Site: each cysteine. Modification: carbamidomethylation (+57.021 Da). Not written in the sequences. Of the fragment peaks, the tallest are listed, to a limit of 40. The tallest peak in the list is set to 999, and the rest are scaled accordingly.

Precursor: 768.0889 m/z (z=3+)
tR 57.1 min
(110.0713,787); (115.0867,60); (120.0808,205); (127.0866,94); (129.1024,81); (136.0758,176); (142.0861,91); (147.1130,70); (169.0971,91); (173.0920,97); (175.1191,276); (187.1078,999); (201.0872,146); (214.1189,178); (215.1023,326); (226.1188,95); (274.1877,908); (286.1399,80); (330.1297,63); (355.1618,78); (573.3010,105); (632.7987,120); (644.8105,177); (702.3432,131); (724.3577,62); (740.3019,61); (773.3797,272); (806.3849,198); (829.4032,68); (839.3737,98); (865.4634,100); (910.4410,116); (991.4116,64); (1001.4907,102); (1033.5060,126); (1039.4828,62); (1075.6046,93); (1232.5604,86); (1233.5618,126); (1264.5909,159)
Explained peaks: 147.1130 -> y1+ +K, 829.4032 -> y7+, 1001.4907 -> y9+ +TA, 865.4634 -> b8+, 1075.6046 -> b10+ +PI, 129.1024 -> y1-H2O+, 724.3577 -> y6-H2O+, 110.0713 -> immonium H, 120.0808 -> immonium F
Rank 1: ALAFHPVEPILITASEDHTLK
Est. probability: 90%
Not ruled out: none found
Modifications: none; Molecular formula: C106H168N26O31; Theoretical neutral mass: 2301.2369 Da; Intensity explained: 22%

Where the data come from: Source species: Oryctolagus cuniculus. Recorded for this sample: material: brain-derived extracellular vesicles. enzyme=trypsin. Recorded on Orbitrap Exploris 240.